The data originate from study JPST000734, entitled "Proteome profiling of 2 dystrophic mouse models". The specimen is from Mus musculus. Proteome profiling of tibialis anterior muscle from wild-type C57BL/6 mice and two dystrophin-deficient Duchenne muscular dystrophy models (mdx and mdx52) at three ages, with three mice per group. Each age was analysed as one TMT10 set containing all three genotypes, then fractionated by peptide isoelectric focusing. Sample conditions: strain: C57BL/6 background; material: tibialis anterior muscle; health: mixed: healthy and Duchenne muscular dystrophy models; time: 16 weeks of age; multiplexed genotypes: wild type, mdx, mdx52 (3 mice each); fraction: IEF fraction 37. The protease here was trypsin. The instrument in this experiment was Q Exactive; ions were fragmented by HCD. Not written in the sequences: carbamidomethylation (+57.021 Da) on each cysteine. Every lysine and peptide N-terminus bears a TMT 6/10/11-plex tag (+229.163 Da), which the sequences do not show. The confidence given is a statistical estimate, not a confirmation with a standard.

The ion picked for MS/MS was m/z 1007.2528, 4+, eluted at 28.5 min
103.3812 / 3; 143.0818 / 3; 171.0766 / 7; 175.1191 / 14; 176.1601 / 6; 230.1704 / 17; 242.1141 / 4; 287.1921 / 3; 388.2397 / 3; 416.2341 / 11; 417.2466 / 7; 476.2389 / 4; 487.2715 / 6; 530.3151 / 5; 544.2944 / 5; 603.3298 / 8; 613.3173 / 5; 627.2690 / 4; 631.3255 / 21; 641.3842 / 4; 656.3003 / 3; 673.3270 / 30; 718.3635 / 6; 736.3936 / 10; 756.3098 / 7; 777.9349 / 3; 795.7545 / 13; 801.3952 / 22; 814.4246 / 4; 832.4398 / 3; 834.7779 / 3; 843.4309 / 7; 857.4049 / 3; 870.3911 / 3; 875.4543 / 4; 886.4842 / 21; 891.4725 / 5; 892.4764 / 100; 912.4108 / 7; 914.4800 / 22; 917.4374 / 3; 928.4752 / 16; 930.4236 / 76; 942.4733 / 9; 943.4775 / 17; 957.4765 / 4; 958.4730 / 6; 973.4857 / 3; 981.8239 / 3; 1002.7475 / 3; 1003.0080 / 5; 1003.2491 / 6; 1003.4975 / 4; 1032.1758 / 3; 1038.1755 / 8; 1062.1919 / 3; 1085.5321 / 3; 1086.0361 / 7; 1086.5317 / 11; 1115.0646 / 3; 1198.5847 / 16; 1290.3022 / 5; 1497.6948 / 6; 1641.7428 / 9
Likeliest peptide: GEAGSP[Oxidation]GIP[Oxidation]GP[Oxidation]KGEDGKDGSP[Oxidation]GEP[Oxidation]GANGLP[Oxidation]GAAGER
Reliability: toss-up, 40%
Other contenders: something unlisted (toss-up, 60%)
Fragment annotation:
mz,ion
143.0818,internal AA
171.0766,internal P[Oxidation]G
175.1191,y_1
230.1704,tag ion
242.1141,internal P[Oxidation]GA
287.1921,b_1
388.2397,a_2
416.2341,b_2
487.2715,b_3
530.3151,internal DGK
544.2944,b_4
603.3298,a_5
613.3173,b_5-H2O
631.3255,b_5
641.3842,internal P[Oxidation]GP[Oxidation]K
656.3003,y_7-NH3
673.3270,y_7
777.9349,b_12^2
795.7545,b_18^3
801.3952,b_7
843.4309,y_9
886.4842,a_8
914.4800,b_8
928.4752,b_15^2
943.4775,b_23^3
957.4765,y_10
1002.7475,precursor-H2O^4
1038.1755,y_28^3
1085.5321,y_12
1086.0361,y_21^2
1086.5317,y_21^2 isotope
1198.5847,y_13
1497.6948,y_16
1641.7428,y_18